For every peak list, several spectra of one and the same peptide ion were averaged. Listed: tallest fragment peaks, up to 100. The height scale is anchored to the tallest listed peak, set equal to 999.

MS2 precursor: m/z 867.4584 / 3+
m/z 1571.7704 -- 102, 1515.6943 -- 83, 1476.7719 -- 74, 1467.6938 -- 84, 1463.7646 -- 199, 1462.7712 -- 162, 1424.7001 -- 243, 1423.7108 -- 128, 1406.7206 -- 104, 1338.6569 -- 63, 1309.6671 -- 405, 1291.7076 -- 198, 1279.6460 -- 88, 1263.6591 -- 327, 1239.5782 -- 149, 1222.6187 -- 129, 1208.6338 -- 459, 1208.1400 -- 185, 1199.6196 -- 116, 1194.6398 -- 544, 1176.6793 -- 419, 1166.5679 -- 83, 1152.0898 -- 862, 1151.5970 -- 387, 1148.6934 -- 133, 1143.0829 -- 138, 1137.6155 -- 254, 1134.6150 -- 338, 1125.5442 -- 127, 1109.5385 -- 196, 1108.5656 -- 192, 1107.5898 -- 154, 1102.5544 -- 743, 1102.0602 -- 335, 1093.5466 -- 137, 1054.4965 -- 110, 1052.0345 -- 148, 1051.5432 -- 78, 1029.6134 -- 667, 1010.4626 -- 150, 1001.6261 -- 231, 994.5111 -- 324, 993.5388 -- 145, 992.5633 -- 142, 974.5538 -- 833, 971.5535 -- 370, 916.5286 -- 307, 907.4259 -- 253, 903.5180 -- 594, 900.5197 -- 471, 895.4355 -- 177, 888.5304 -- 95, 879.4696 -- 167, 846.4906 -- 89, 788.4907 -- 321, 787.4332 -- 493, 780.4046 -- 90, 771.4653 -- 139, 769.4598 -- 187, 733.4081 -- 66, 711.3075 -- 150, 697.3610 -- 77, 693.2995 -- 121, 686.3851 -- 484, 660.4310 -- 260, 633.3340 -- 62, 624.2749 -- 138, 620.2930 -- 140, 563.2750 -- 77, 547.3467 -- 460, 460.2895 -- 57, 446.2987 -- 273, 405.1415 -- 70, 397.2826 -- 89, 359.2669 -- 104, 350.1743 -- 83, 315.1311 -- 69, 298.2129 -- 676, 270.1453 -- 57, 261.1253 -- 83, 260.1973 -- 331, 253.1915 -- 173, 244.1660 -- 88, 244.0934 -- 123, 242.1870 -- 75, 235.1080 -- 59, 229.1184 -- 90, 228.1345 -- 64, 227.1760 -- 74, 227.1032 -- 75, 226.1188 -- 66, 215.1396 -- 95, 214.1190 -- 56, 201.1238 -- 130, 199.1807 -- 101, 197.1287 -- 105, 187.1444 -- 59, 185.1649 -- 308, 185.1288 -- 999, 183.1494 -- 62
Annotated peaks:
260.1973	y_2 +LK
359.2669	y_3 +V
446.2987	y_4 +S
547.3467	y_5 +T
660.4310	y_6 +I
788.4907	y_7 +Q
903.5180	y_8 +D
974.5538	y_9 +A
1137.6155	y_10 +Y
1194.6398	y_11 +G
1309.6671	y_12 +N[Deamidated]
1424.7001	y_13 +N[Deamidated]
1571.7704	y_14 +F
994.5111	y_17^2 +RFL
1052.0345	y_18^2 +D
1102.5544	y_19^2 +T
1152.0898	y_20^2 +V
1208.6338	y_21^2 +I
185.1288	b_2 +AL
298.2129	b_3 +I
397.2826	b_4 +V
769.4598	b_7 +TDR
916.5286	b_8 +F
1029.6134	b_9 +L
1176.6793	b_10 +F
1291.7076	b_11 +N[Deamidated]
1463.7646	b_13 +N[Deamidated]G
242.1870	y_2-H2O
215.1396	y_4-NH3^2
771.4653	y_7-NH3
1093.5466	y_19-H2O^2
1143.0829	y_20-H2O^2
1199.6196	y_21-H2O^2
888.5304	a_8
1001.6261	a_9
1148.6934	a_10
199.1807	int(LI-CO)
201.1238	int(VT)
227.1760	int(LI)
235.1080	int(YA)
244.0934	int(DQ)
315.1311	int(ADQ)
Putative peptide: ALIVTDRFLFN[Deamidated]N[Deamidated]GYADQITSVLK [99%]
Modified residues: deamidation on N11 and deamidation on N12 | Formula: C119H186N28O37 | Calculated mass: 2599.3534 Da | Intensity explained: 59%

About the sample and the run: Sample organism: Escherichia coli. These are HCD spectra.